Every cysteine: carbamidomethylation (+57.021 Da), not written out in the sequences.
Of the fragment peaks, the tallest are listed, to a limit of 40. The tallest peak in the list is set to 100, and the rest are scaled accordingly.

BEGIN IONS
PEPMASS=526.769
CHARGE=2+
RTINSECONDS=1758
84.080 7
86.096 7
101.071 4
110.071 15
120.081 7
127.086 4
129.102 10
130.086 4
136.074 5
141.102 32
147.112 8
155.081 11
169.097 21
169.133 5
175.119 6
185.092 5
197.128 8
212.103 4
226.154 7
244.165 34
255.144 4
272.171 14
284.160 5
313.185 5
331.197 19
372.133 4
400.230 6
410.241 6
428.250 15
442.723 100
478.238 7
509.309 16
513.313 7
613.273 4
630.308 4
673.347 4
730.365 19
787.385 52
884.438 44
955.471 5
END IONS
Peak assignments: 86.096 = imm. L/I, 101.071 = imm. Q, 127.086 = internal PG-CO, 141.102 = a(2), 155.081 = internal PG, 169.097 = b(2), 175.119 = y(1), 212.103 = internal PGG, 255.144 = y(2)-NH3, 272.171 = y(2), 372.133 = internal PGGC, 400.230 = y(3), 442.723 = y(8) 2+, 478.238 = y(9) 2+, 513.313 = y(4), 613.273 = internal PGGCIQ, 673.347 = y(5), 730.365 = y(6), 787.385 = y(7), 884.438 = y(8), 955.471 = y(9)
Likeliest peptide: PAPGGCIQPR
Match confidence: 99%
Other contenders: none in contention
Mods: only the fixed ones
Molecular formula: C44H73N15O13S
Matched intensity: 66%
Taxon: Mus musculus

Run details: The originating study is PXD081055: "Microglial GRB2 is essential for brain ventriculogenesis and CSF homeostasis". The sample under study is from Mus musculus. Whole brain lysed in RIPA, reduced, alkylated, chloroform/methanol precipitated, LysC/trypsin digested, C18 desalted; nanoLC (nanoACQUITY C18, 180 min gradient) on Q Exactive Plus, data-dependent top-20 HCD, label-free quantification. Sample details: material: whole brain; genotype: wild type (Grb2 fl/fl control). Cleaved with trypsin. Which instrument and fragmentation? Q Exactive Plus and HCD.